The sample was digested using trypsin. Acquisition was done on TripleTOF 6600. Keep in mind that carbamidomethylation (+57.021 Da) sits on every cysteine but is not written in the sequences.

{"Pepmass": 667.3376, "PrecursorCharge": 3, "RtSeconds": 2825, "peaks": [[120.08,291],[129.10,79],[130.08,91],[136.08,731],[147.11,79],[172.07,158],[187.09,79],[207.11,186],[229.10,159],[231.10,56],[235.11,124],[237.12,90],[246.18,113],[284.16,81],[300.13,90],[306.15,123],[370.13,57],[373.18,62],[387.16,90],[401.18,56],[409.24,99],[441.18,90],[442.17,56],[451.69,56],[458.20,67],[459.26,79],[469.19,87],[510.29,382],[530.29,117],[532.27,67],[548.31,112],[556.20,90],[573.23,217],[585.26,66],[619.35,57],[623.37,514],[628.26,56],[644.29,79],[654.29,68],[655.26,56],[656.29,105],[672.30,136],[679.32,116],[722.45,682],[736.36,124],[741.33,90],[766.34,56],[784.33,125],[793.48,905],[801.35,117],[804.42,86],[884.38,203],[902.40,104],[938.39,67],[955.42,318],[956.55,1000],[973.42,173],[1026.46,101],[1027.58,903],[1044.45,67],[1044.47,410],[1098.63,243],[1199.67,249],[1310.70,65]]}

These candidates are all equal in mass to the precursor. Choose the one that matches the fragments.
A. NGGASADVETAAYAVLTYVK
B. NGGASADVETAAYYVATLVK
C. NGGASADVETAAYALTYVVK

NGGASADVETAAYAVLTYVK, candidate A. Counting the matched b and y ions gives 21 for A, 17 for B and 18 for C.

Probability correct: 99%
Identified fragments: 130.08 y(1)-NH3; 136.08 Imm-Y; 147.11 y(1); 172.07 b(2); 207.11 int AY-CO; 231.10 int ET; 235.11 int AY; 246.18 y(2); 300.13 b(4); 370.13 b(5)-NH3; 387.16 b(5); 409.24 y(3); 441.18 b(6)-NH3; 458.20 b(6); 510.29 y(4); 556.20 b(7)-NH3; 573.23 b(7); 623.37 y(5); 654.29 b(8)-H2O; 655.26 b(8)-NH3; 672.30 b(8); 722.45 y(6); 784.33 b(9)-NH3; 793.48 y(7); 801.35 b(9); 884.38 b(10)-H2O; 902.40 b(10); 955.42 b(11)-H2O; 956.55 y(8); 973.42 b(11); 1026.46 b(12)-H2O; 1027.58 y(9); 1044.47 b(12); 1098.63 y(10); 1199.67 y(11); 1310.70 y(12)-H2O